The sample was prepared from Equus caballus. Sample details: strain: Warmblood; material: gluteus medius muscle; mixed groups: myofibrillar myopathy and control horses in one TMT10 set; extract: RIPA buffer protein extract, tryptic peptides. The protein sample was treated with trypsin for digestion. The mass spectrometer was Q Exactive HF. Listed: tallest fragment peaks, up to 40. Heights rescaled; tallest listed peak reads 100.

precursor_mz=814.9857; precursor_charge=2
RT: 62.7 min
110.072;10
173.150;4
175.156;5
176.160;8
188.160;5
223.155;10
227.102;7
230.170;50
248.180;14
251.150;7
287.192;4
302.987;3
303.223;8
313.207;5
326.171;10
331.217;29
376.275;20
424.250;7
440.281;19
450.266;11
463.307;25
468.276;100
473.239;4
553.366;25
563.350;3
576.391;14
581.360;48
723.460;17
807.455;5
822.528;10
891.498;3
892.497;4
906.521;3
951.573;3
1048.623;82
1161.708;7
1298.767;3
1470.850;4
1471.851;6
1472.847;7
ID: [TMT6plex]-THIPEVFLSK[TMT6plex] [very strong, 99%]
Molecular formula: C71[13C]8H127N15[15N]2O19; Mass error: -8.3 ppm; Matched intensity: 87%; Protein: Vitamin D-binding protein (GC, F6T0P6); Location: 368-377; Protein's organism: Equus caballus; Measured neutral mass: 1627.957 Da
Peaks accounted for: 110.072 is immonium H, 223.155 is int(HI-CO), 227.102 is int(PE), 230.170 is whole tag, 251.150 is int(HI), 303.223 is a1, 326.171 is int(PEV), 331.217 is b1, 376.275 is y1, 440.281 is a2, 450.266 is b2-H2O, 463.307 is y2, 468.276 is b2, 473.239 is int(PEVF), 553.366 is a3, 563.350 is b3-H2O, 576.391 is y3, 581.360 is b3, 723.460 is y4, 807.455 is b5, 822.528 is y5, 906.521 is b6, 951.573 is y6, 1048.623 is y7, 1161.708 is y8, 1298.767 is y9